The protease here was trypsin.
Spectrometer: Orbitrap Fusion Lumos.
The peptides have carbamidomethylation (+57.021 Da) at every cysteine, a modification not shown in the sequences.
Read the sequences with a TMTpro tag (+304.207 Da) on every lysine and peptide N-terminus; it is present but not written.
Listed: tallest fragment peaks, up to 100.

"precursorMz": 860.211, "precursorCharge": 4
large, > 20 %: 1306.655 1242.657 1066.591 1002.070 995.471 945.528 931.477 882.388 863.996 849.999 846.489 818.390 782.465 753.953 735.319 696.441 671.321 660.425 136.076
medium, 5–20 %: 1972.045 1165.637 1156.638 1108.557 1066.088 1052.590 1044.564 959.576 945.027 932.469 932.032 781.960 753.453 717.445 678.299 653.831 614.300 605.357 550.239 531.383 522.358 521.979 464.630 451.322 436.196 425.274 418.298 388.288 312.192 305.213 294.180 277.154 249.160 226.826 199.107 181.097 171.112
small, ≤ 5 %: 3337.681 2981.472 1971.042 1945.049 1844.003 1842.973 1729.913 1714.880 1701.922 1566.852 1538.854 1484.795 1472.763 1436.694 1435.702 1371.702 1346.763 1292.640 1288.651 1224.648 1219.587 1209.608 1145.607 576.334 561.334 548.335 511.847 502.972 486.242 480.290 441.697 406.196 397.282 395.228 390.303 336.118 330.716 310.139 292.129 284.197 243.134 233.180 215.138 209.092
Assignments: 436.196 y3 +NM(ox)R; 550.239 y4 +N; 678.299 y5 +Q; 735.319 y6 +G; 882.388 y7 +F; 441.697 y7²⁺; 995.471 y8 +L; 1108.557 y9 +I; 1209.608 y10 +T; 1306.655 y11 +P; 653.831 y11²⁺; 1435.702 y12 +E; 418.298 b1 +L; 531.383 b2 +L; 660.425 b3 +E; 717.445 b4 +G; 846.489 b5 +E; 959.576 b6 +L; 696.441 b7²⁺ +K; 753.953 b8²⁺ +D; 782.465 b9²⁺ +G; 863.996 b10²⁺ +Y; 945.528 b11²⁺ +Y; 1002.070 b12²⁺ +L; 1066.591 b13²⁺ +E; 1165.637 b15²⁺ +PT; 486.242 y4-CH4SO; 614.300 y5-CH4SO; 671.321 y6-CH4SO; 818.390 y7-CH4SO; 931.477 y8-CH4SO; 1044.564 y9-CH4SO; 1145.607 y10-CH4SO; 1242.657 y11-CH4SO; 1288.651 y11-H2O; 1371.702 y12-CH4SO; 1156.638 b15-H2O²⁺; 390.303 a1; 171.112 int. PT-CO; 181.097 int. PT-H2O; 199.107 int. PT; 215.138 int. TI; 243.134 int. LE; 249.160 int. YL-CO; 277.154 int. YL; 294.180 int. PTI-H2O; 312.192 int. PTI; 336.118 int. DGY; 406.196 int. YLE; 425.274 int. PTIL; 548.335 int. KD; 605.357 int. KDG; 136.076 imm. Y; 305.213 intact tag; 1436.694 y12 iso1
Best match: LLEGELKDGYYLEPTILFGQNNM(ox)R - firm
Modifications: oxidation on M23; Formula: C143[13C]14H247N33[15N]4O46S; Calculated mass: 3436.8198 Da; Cleavages seen: 21 of 23; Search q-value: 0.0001; Order not shown by the fragments: N22-R24